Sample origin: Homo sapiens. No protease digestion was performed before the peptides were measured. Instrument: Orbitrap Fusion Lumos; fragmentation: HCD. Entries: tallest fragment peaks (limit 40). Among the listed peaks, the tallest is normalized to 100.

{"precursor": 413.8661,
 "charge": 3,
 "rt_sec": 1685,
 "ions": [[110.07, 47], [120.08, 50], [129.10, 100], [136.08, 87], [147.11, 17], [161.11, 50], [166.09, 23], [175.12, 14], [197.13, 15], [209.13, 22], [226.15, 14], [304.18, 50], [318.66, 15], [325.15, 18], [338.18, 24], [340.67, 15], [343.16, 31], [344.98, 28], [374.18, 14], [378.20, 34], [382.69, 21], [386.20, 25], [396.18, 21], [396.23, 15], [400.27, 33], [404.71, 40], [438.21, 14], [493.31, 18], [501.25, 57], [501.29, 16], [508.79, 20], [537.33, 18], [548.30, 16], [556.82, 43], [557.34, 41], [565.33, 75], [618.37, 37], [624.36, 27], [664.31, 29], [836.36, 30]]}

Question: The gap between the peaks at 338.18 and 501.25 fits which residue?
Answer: The gap amounts to 163.07; the matching residue is tyrosine (Y) at residue mass 163.06.

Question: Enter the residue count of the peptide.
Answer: Residue count: 9.

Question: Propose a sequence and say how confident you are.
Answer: KM[Oxidation]KGDYYRY - secure, 99%

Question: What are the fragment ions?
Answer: [(136.08, "imm. Y"), (501.25, "y3"), (836.36, "y6"), (664.31, "y4"), (338.18, "y2")]

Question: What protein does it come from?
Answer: 14-3-3 protein eta (YWHAH, Q04917), residues 125 to 133 (not unique: other genes encoding it, 3).

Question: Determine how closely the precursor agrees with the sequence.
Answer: The theoretical m/z is 413.8657, which gives an error of +0.9 ppm.

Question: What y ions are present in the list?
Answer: y2, y3, y4 and y6.

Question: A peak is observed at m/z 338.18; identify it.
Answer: The m/z 338.18 peak is y2, meaning the last 2 residues (RY), charge 1+.